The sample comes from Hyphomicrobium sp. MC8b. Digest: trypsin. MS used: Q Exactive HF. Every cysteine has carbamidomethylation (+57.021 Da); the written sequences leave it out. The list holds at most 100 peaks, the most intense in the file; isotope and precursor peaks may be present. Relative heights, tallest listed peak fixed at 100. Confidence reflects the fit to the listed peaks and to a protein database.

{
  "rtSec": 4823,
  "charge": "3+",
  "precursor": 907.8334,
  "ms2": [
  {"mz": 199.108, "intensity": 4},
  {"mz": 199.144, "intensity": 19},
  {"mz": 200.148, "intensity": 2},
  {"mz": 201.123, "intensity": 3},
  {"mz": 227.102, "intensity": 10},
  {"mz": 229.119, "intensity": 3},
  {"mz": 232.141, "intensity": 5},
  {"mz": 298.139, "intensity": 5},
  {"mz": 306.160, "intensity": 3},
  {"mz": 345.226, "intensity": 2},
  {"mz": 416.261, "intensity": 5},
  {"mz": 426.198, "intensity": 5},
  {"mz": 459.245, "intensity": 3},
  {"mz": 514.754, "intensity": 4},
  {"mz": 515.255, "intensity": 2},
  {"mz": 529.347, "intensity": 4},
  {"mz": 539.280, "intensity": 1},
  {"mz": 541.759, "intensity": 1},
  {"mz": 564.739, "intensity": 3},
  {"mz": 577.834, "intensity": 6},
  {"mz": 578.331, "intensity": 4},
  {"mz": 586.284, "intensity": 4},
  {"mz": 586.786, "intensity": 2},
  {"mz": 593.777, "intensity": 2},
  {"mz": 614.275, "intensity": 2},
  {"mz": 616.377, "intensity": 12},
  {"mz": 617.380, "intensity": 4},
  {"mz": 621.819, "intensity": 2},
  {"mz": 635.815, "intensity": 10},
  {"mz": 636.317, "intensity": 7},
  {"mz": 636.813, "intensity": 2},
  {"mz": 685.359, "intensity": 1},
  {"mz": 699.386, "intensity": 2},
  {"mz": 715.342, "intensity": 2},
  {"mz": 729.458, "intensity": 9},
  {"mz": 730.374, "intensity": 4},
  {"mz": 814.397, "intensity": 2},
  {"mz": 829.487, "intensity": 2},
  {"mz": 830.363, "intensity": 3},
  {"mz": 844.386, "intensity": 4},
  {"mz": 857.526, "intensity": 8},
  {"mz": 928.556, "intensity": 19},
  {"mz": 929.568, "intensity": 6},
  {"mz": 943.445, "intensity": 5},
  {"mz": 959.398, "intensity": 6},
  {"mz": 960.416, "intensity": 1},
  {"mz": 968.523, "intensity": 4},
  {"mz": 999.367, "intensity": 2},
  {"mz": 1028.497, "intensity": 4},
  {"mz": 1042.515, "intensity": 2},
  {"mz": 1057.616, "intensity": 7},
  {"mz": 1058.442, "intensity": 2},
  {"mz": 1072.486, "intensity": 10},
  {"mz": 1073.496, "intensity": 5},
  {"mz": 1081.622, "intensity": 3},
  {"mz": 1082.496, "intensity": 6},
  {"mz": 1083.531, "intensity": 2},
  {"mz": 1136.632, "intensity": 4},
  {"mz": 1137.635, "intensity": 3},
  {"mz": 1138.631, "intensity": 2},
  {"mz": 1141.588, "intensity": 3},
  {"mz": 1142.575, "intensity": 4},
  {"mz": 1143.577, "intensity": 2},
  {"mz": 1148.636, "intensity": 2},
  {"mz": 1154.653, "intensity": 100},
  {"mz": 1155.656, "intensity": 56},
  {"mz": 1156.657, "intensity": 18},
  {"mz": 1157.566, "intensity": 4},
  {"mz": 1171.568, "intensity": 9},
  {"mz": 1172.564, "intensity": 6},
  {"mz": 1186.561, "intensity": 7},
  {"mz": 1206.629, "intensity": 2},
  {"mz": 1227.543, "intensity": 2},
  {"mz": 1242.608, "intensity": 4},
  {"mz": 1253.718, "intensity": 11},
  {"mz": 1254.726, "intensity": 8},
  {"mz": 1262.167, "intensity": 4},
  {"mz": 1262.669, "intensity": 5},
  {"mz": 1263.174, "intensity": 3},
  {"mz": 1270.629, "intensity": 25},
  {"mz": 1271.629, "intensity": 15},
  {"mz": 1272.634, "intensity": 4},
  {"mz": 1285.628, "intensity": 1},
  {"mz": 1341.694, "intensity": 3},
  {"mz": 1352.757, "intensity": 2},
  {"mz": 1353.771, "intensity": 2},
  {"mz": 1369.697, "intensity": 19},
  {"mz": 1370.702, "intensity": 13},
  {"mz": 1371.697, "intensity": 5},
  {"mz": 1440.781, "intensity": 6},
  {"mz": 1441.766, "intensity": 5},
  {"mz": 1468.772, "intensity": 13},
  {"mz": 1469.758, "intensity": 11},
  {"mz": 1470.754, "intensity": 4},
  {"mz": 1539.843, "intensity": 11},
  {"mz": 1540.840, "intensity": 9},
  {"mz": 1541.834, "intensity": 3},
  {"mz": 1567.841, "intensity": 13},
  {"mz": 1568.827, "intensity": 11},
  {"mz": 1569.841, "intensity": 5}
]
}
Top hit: VVLDEDSNRIEVVVPEAQLSLAIGR
Certainty: 99%
PTMs: none; Calculated mass: 2720.4709 Da; Mass error: +2.8 ppm; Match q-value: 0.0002
Matched peaks:
199.11	int PE-CO
199.14	b2
200.15	b2 iso1
201.12	int LS
227.10	int PE
229.12	int LD
232.14	y2
298.14	int PEA
345.23	y3
416.26	y4
426.20	int PEAQ
514.75	b9²⁺
515.26	b9²⁺ iso1
529.35	y5
539.28	int PEAQL
577.83	y11²⁺
578.33	y11²⁺ iso1
616.38	y6
617.38	y6 iso1
635.82	b11²⁺
636.32	b11²⁺ iso1
685.36	b12²⁺
729.46	y7
857.53	y8
928.56	y9
1028.50	b9
1057.62	y10
1136.63	y11-H2O
1137.64	y11-H2O iso1
1138.63	y11-H2O iso2
1141.59	b10
1154.65	y11
1155.66	y11 iso1
1156.66	y11 iso2
1253.72	y12
1254.73	y12 iso1
1262.17	y23²⁺
1262.67	y23²⁺ iso1
1263.17	y23²⁺ iso2
1270.63	b11
1271.63	b11 iso1
1272.63	b11 iso2
1341.69	a12
1369.70	b12
1370.70	b12 iso1
1371.70	b12 iso2
1468.77	b13
1539.84	a14
1540.84	a14 iso1
1541.83	a14 iso2
1567.84	b14